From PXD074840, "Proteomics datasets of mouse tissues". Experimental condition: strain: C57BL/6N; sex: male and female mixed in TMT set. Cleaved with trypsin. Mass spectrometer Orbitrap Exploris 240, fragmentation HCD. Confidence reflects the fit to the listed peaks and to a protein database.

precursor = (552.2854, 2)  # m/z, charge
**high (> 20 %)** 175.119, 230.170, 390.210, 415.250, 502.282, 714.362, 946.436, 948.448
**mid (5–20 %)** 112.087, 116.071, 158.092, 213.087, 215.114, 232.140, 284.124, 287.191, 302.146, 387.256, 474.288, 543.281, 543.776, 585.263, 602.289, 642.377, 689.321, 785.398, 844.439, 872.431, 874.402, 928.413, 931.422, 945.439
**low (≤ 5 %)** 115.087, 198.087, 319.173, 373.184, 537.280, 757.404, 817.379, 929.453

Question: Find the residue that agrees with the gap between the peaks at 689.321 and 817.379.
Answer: The residue matching the gap of 128.058 is glutamine (Q), residue mass 128.059.

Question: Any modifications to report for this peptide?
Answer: Yes, modified as follows: a TMT 6/10/11-plex tag on the N-terminus.

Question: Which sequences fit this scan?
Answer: [TMT6plex]-GQSPDASGR (99%)

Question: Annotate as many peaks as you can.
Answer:
| m/z | ion |
|---|---|
| 390.210 | y4 |
| 714.362 | b5 |
| 502.282 | b3 |
| 175.119 | y1 |
| 230.170 | intact tag |
| 415.250 | b2 |
| 158.092 | y1-17 |
| 785.398 | b6 |
| 215.114 | y2-17 |
| 602.289 | y6 |
| 474.288 | a3 |
| 302.146 | y3-17 |
| 872.431 | b7 |
| 543.281 | precursor-18^2 |
| 287.191 | b1 |
| 689.321 | y7 |
| 112.087 | immonium R-17 |
| 387.256 | a2 |
| 213.087 | int(PD) |
| 585.263 | y6-17 |
| 844.439 | a7 |
| 543.776 | precursor-17^2 |
| 284.124 | int(PDA) |
| 232.140 | y2 |
| 929.453 | b8 |
| 319.173 | y3 |
| 373.184 | y4-17 |
| 817.379 | y8 |
| 757.404 | a6 |

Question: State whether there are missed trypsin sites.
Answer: Count: 0.

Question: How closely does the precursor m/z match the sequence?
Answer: Against the calculated m/z of 552.2858, the error is -0.7 ppm.

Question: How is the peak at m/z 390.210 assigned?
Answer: m/z 390.210 is labelled y4, which refers to the last 4 residues (ASGR), charge 1+.

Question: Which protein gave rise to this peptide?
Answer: Filaggrin (Flg, P11088), residues 248 to 256; it is shared, with other genes numbering 3.